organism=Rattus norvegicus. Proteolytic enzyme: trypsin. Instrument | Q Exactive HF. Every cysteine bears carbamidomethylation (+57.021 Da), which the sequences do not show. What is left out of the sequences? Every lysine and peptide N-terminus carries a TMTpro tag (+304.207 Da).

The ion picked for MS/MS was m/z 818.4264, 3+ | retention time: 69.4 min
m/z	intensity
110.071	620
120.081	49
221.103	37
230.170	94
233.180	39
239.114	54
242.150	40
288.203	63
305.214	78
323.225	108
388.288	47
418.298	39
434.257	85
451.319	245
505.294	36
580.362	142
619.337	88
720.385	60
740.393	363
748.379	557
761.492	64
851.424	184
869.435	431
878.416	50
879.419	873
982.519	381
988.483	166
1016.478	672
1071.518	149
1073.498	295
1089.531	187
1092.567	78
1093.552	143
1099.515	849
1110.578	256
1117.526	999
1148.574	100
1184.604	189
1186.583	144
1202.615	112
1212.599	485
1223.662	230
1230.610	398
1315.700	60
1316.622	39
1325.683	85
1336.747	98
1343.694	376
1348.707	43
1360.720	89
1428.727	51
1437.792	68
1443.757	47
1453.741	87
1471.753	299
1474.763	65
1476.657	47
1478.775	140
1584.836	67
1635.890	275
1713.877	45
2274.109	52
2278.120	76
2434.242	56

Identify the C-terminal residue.
The residue is lysine (K).

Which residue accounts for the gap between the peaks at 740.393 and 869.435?
Peak-to-peak difference 129.042; matches glutamate (E), residue mass 129.043.

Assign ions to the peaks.
y1 +K 451.319
y2 +E 580.362
y3 +C 740.393
y4 +E 869.435
y5 +L 982.519
y6 +Q 1110.578
y7 +L 1223.662
y8 +L 1336.747
y9 +T 1437.792
b1 +E 434.257
b2 +A 505.294
b3 +N 619.337
b4 +E 748.379
b5 +M 879.419
b6 +H 1016.478
b7 +T 1117.526
b8 +L 1230.610
b9 +L 1343.694
b10 +Q 1471.753
b11 +L 1584.836
b12 +E 1713.877
y4-H2O 851.424
y6-H2O 1092.567
y6-NH3 1093.552
b7-H2O 1099.515
b8-H2O 1212.599
b9-H2O 1325.683
b10-H2O 1453.741
a4 720.385
a6 988.483
a7 1089.531
a8 1202.615
a9 1315.700
a10 1443.757
internal HT-H2O 221.103
internal HT 239.114
internal LQ 242.150
immonium H 110.071
intact tag 305.214

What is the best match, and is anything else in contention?
#1 EANEMHTLLQLECEK (99%)